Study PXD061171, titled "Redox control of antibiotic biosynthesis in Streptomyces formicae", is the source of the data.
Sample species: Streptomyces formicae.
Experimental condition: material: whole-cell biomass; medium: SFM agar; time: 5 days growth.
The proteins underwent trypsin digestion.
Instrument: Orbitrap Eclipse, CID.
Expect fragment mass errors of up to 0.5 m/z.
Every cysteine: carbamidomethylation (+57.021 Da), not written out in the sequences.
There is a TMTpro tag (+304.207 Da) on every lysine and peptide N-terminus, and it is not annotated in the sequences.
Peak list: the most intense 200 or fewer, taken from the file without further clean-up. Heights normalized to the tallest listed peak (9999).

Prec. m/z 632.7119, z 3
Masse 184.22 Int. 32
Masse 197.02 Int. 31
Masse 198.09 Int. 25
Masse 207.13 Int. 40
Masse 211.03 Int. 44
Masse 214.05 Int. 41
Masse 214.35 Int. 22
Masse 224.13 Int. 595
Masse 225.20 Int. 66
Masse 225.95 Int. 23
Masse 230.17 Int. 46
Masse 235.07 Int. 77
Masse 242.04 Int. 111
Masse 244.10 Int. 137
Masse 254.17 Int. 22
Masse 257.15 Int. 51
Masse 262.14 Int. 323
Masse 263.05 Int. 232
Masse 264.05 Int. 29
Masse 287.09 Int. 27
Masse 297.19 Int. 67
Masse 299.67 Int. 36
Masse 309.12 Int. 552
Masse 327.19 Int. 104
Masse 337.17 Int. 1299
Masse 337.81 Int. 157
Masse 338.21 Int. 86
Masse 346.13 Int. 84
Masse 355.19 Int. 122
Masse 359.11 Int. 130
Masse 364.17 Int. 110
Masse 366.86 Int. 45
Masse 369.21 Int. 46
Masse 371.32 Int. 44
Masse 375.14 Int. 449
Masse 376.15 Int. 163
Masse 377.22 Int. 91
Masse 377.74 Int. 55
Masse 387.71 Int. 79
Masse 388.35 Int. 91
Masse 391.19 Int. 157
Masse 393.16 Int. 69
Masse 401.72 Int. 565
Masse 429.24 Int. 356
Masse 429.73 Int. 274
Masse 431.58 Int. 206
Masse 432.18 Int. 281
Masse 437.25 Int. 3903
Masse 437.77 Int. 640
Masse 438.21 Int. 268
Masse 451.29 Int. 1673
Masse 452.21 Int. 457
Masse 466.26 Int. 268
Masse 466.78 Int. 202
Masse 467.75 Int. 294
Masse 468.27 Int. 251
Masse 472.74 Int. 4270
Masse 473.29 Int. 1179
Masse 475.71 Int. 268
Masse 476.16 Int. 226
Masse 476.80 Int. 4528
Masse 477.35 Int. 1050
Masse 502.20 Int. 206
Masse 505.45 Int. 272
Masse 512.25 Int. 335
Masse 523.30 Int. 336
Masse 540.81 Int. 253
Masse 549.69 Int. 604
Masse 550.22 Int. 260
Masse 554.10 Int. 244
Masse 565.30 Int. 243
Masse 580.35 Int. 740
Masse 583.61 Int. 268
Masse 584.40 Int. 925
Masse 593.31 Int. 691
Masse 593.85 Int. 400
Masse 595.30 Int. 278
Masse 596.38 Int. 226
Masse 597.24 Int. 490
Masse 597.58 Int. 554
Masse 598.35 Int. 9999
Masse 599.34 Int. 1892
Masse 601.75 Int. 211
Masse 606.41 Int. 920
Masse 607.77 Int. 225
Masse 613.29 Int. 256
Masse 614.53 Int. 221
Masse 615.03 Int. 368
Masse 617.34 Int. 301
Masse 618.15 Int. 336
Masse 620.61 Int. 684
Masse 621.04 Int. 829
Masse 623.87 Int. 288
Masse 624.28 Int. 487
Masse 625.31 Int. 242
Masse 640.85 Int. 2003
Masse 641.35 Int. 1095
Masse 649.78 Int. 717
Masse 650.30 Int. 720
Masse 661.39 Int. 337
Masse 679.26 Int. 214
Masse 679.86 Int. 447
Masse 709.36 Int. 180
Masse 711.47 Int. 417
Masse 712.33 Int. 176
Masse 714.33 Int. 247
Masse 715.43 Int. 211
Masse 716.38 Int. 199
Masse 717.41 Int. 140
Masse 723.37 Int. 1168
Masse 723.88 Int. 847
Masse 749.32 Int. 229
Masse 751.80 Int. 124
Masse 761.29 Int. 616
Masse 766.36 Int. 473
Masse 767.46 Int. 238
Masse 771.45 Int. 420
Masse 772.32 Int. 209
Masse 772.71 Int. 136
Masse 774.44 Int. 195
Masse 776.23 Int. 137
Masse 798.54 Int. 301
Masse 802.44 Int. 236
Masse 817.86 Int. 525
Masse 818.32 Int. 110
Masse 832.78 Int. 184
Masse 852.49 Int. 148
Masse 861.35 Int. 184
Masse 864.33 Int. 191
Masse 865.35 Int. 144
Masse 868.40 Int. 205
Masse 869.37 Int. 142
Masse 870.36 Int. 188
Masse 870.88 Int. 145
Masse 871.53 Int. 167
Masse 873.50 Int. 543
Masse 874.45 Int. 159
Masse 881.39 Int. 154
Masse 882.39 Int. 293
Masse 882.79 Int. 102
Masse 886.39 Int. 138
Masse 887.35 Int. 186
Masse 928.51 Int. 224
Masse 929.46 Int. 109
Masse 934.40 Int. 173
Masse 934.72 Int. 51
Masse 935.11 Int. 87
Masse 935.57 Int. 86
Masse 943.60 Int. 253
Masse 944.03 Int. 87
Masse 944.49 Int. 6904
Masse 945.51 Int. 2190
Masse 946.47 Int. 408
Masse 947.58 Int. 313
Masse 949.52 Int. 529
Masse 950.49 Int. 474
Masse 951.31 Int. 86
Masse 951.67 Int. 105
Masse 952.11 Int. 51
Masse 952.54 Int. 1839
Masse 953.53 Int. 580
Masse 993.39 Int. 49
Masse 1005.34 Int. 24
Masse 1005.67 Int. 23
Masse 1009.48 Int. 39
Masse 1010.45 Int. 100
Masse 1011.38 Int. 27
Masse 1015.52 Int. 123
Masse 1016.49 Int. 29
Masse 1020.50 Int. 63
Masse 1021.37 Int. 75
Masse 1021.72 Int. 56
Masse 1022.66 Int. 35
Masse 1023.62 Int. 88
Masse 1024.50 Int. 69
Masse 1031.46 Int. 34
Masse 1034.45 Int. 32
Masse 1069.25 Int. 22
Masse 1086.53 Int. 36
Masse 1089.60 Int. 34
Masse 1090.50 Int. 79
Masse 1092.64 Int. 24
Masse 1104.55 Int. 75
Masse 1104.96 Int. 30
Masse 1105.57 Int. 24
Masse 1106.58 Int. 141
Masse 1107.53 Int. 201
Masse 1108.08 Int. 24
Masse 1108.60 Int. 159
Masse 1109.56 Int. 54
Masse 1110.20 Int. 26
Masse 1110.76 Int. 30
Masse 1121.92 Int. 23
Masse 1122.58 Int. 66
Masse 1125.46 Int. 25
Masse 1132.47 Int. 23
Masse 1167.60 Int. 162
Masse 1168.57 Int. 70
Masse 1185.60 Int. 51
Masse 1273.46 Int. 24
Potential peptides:
  AIQGQAAPGSIFK (0.99)
Formula: C74[13C]14H144N18[15N]4O23
Theoretical neutral mass: 1895.1126 Da
Mass error: +0.7 ppm
Backbone bonds with an ion: 8 of 12
Fragment matches:
437.25	b6 2+
451.29	y1
452.21	y1 13C
472.74	b7 2+
476.80	y6 2+
584.40	b10-H2O 2+
598.35	y2
617.34	b3
640.85	y10 2+ or b11-H2O 2+
711.47	y3
712.33	y3 13C
723.37	b12 2+
798.54	y4
802.44	b5
873.50	b6
874.45	b6 13C
944.49	b7
945.51	b7 13C
952.54	y6
953.53	y6 13C